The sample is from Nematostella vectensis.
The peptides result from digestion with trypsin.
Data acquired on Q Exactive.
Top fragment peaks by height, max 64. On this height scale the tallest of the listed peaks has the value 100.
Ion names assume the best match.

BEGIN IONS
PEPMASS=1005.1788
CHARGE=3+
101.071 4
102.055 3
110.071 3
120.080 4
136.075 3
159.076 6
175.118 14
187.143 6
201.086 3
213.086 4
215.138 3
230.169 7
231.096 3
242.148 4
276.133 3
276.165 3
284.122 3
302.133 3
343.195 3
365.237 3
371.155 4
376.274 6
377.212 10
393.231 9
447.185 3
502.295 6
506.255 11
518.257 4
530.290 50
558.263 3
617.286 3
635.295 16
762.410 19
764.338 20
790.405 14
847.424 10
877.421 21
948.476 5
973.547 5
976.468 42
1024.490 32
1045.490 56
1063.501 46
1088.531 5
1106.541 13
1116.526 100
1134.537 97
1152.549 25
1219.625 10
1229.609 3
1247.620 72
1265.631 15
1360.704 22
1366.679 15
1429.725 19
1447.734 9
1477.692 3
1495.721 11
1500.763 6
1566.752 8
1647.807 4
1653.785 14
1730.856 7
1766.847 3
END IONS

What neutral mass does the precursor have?
The calculation (m/z − 1.00728) × 3 returns 3012.515 Da.

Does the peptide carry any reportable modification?
Yes, this peptide carries a TMT 6/10/11-plex tag on the N-terminus.

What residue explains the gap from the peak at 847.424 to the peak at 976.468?
A difference of 129.044 is observed; it matches glutamate (E), residue mass 129.043.

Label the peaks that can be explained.
y1 +R (175.118), y2 +T (276.165), y3 +T (377.212), y4 +E (506.255), y5 +E (635.295), y6 +E (764.338), y7 +I (877.421), y8 +F (1024.490), y9 +Q (1152.549), y10 +L (1265.631), y11 +T (1366.679), y12 +E (1495.721), y13 +A (1566.752), y14 +S (1653.785), b1 +[+229.1629]-Y (393.231), b2 +H (530.290), b4 +PY (790.405), b5 +G (847.424), b6 +E (976.468), b7 +S (1063.501), b8 +A (1134.537), b9 +L (1247.620), b10 +L (1360.704), b11 +S (1447.734), b13 +AE (1647.807), y5-H2O (617.286), b7-H2O (1045.490), b8-H2O (1116.526), b9-H2O (1229.609), b11-H2O (1429.725), b12-H2O (1500.763), b14-H2O (1730.856), a1 (365.237), a2 (502.295), a4 (762.410), a6 (948.476), a8 (1106.541), a9 (1219.625), int(SA) (159.076), int(TL-CO) (187.143), int(AE) (201.086), int(ET-H2O) (213.086), int(TL) (215.138), int(ET) (231.096), int(LQ) (242.148), int(QF) (276.133), int(AET-H2O) (284.122), int(AET) (302.133), int(TLQ) (343.195), int(PYGE) (447.185), int(QFIE) (518.257), imm(Q) (101.071), imm(E) (102.055), imm(H) (110.071), imm(F) (120.080), imm(Y) (136.075), intact tag (230.169)

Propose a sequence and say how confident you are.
{"[+229.1629]-YHPYGESALLSAETLQFIEEETTR": 0.90}